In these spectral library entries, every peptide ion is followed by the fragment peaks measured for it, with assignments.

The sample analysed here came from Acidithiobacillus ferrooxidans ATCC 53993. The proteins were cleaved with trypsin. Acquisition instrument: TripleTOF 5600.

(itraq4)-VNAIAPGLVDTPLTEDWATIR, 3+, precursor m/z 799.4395
110.0708 238
120.0793 231
136.0749 250
145.1060 219
159.0795 144
175.1128 185
217.0986 191
228.1820 145
244.1702 145
268.1566 134
291.2141 273
292.1705 137
301.1562 126
302.1609 134
346.1237 187 int. TED
358.2214 342 b2
363.2053 131
367.2098 151
388.2592 306
401.2592 137 a3
416.2555 152
429.2564 999 b3
438.2650 261
471.1890 127
482.2611 245 int. PGLVD
487.2682 174
490.2843 137
506.2193 129
510.2528 155
515.3270 137
537.2721 129
541.3040 163
542.3350 729 b4
546.2876 141
551.2714 163
556.2624 144 int. PLTED
573.3202 126
576.3391 192
585.3001 140
587.3099 135
596.2775 126
601.2776 145
613.3807 876 b5
615.3367 160
646.3760 613 y5
657.3595 157
660.3257 151
678.3766 129
702.4055 155
761.3903 260 y6
767.4437 385 b7
772.4249 166
787.4180 143
796.3928 188
813.3700 129
832.4247 137
882.4606 172
890.4349 355 y7
919.5229 138
991.4794 442 y8
1001.5313 153
1104.5632 370 y9
1201.6483 736
1417.6857 259 y12
Confidence: near certain

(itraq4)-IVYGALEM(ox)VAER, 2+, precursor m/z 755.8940
110.0719 168
136.0738 159 imm Y
145.1094 397 cleaved tag
175.1185 146 y1
230.1971 231 a1
258.1924 512 b1
269.1297 90
287.1652 97
291.2150 184
292.1592 127
329.2486 99
357.2686 275 b2
358.1724 164 y3-NH3
375.1866 139
379.2049 182
387.1997 90
391.1863 118
420.2293 152
450.2802 111
474.2596 139 y4
478.2814 300
492.3289 102 a3
499.2963 93
517.3222 158
520.3097 162
530.2872 109
542.2943 136
557.3019 265 y5-CH4SO
559.2876 109
573.3229 90
577.3434 263 b4
591.3686 99
616.3777 189
648.3868 328 b5
686.3534 167
692.4054 107
725.4061 122
750.3771 124
762.4497 93
853.4005 148
863.4413 198 y7
870.4507 210
890.4833 245
913.5079 90
927.4985 607
931.4940 99
934.4198 137
964.5089 103
991.4915 233 y9
995.4949 87
1018.5272 187
1090.5460 954 y10-CH4SO
1154.5353 415 y10
1171.5875 99
1189.6249 999 b10-H2O
1253.6064 383 y11
1260.6333 90
1301.7040 89
1302.7117 777
1366.7050 291
1375.6835 95
1444.8029 115
1446.7937 290
1539.7786 115
Confidence: near certain

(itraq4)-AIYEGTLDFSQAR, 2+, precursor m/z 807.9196
145.1114 220 cleaved tag
175.1224 98 y1
188.1547 198 a1
216.1481 565 b1
217.1459 71
246.1557 214 y2
258.1940 170
301.2393 171 a2
329.2317 349 b2
330.2262 170
345.1498 60
371.2815 231
374.2426 60
402.2380 60
443.2323 79 y4-H2O
461.2540 104 y4
464.3005 130 a3
470.3451 71
492.2973 259 b3
519.2565 257
527.3701 146
532.2463 60
565.2968 85
591.2902 82 y5-NH3
598.3997 134
608.3137 726 y5
621.3391 157 b4
679.3426 97
723.3439 199 y6
761.4158 72
780.4140 86
836.4105 80 y7
837.4236 128
847.3978 117
848.3989 124
937.4755 226 y8
946.4660 233
994.4910 768 y9
1008.5163 82
1017.5074 68
1018.5014 132
1089.5295 123
1105.5343 163 y10-H2O
1106.5236 69 y10-NH3
1123.5607 651
1124.5433 325
1145.5640 144
1146.5682 353
1244.6268 67
1245.6119 196
1269.5791 113 y11-NH3
1286.6127 202 y11
1287.6116 772
1357.7050 60
1358.7213 251
1381.7030 64
1399.6819 87 y12
1400.6873 490
1427.6877 75
1453.7000 114
1470.7711 98
1471.7253 951
1597.8572 92
1615.8358 999
Confidence: near certain